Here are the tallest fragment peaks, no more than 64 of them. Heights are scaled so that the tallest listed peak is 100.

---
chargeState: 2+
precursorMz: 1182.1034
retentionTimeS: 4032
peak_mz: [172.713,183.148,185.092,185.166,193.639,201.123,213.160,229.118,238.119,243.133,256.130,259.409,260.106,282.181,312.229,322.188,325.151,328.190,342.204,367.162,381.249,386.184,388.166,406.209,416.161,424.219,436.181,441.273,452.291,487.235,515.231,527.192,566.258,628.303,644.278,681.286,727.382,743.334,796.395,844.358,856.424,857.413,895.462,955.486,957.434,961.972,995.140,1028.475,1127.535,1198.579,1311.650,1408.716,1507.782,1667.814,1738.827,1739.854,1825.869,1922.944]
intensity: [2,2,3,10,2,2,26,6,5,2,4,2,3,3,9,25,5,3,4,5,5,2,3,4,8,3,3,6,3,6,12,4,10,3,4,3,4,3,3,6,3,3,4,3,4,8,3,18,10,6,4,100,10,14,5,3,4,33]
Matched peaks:
322.188 y2
566.258 y4
681.286 y5
844.358 y6
957.434 y7
1028.475 y8
1127.535 y9
1198.579 y10
1311.650 y11
1408.716 y12
1507.782 y13
1667.814 y14
1825.869 y16
1922.944 y17
961.972 y17++
213.160 b2
312.229 b3
441.273 b4
856.424 b8
955.486 b9
185.166 a2
185.092 internal PS
201.123 internal VE-CO
229.118 internal VE
238.119 internal PSA-H2O
256.130 internal PSA
260.106 internal C(+57.02)V
282.181 internal PLA
328.190 internal VVE
381.249 internal VPLA
416.161 internal PSAC(+57.02)
452.291 internal PLAVA
515.231 internal PSAC(+57.02)V
Proposed peptide: LVVEPSAC(+57.02)VPLAVALYDEDFR
Est. probability: 99%
Chemical formula: C107H167N25O33S; Monoisotopic mass: 2362.1879 Da; Share of listed intensity explained: 82%; Stretches of unproven order: L1-V2, S6-A7, E18-D19, F20-R21

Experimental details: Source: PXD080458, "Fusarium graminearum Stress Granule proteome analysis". The sample was sourced from Fusarium graminearum. The study characterises heat shock-induced stress granule-like structures in the wheat pathogen Fusarium graminearum, using purification followed by RNA-seq and proteomics. Proteins in the stress granule-enriched fraction were compared with whole-cell lysate under heat shock to find putative stress granule components, such as the mRNA export factor FgYra1. Recorded for this sample: extract: stress granule-enriched fraction. The protease used was trypsin. MS/MS acquired on Q Exactive.